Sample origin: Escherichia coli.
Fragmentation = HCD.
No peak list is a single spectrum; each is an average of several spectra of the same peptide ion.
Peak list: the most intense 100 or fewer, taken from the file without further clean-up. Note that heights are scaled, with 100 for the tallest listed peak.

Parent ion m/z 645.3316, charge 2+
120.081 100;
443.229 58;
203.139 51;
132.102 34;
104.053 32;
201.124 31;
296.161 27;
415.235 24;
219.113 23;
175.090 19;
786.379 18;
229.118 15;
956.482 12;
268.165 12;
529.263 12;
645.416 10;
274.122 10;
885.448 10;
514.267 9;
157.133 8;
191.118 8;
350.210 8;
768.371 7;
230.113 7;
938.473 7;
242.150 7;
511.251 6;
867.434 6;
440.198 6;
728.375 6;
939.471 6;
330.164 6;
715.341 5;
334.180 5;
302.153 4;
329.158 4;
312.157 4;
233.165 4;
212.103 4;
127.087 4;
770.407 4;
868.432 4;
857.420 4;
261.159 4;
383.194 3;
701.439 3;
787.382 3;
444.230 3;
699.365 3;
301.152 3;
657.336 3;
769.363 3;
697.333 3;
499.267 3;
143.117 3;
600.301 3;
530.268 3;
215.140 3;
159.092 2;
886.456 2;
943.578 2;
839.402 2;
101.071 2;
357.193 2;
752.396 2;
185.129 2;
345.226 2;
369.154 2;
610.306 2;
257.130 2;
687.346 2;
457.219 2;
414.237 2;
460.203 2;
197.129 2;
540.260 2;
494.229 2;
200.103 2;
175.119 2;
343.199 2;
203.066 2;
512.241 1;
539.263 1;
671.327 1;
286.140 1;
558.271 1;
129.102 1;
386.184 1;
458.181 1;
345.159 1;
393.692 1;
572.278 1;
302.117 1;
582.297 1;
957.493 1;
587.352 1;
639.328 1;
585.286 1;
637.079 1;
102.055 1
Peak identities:
- Q immonium, 101.071
- M immonium, 104.053
- y1, 132.102
- W immonium, 159.092
- y2-H2O, 185.129
- a2, 201.124
- y2, 203.139
- b2, 229.118
- int. AVA, 242.150
- int. AMA, 274.122
- int. TQA, 301.152
- int. VAM, 302.153
- b3-H2O, 312.157
- int. AWA, 329.158
- b3, 330.164
- y3, 334.180
- int. LTQ, 343.199
- int. WAV, 357.193
- int. QAW, 386.184
- int. LTQA, 414.237
- int. QAWA, 457.219
- b5-H2O, 511.251
- b5-NH3, 512.241
- b5, 529.263
- b5 iso1, 530.268
- a6, 687.346
- b6-H2O, 697.333
- b6, 715.341
- b7-H2O, 768.371
- b7-H2O iso1, 769.363
- b7, 786.379
- b7 iso1, 787.382
- b8-H2O, 867.434
- b8-H2O iso1, 868.432
- b8, 885.448
- b8 iso1, 886.456
- b9-H2O, 938.473
- b9-H2O iso1, 939.471
- b9, 956.482
- b9 iso1, 957.493
Peptide call: DLTQAWAVAMAL
Chance of being right: 99%
Alternative assignments: none
Chemical formula: C58H92N14O17S; Matched intensity: 44%; Bond coverage: 9 of 11; Taxon: Escherichia coli; Order taken from the database: D1-L2, Q4-A5